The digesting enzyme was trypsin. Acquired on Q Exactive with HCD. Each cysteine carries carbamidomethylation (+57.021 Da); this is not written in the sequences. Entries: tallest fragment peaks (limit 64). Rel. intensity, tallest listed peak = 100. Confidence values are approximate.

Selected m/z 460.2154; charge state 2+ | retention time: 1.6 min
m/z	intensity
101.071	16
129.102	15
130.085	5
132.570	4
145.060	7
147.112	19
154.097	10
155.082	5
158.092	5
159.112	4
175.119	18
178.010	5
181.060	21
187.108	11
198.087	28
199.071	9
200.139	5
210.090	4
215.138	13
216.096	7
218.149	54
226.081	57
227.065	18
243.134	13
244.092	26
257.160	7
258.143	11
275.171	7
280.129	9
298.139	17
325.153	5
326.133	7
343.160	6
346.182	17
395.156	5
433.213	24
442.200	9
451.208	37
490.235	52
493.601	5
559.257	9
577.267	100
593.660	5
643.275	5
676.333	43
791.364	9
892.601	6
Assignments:
a1: 101.071
internal SG: 145.060
y1-NH3: 158.092
internal VS-CO: 159.112
y1: 175.119
internal VS: 187.108
a2: 216.096
b2-H2O: 226.081
b2-NH3: 227.065
b2: 244.092
y6-H2O++: 280.129
b3-H2O: 325.153
b3-NH3: 326.133
b3: 343.160
y3: 346.182
y4: 433.213
p-H2O++: 451.208
y5: 490.235
y6-H2O: 559.257
y6: 577.267
y7: 676.333
y8: 791.364
Suggested sequence: QDVSGSGNR
Confidence in the match: 99%
Not ruled out: none
Explained intensity: 63%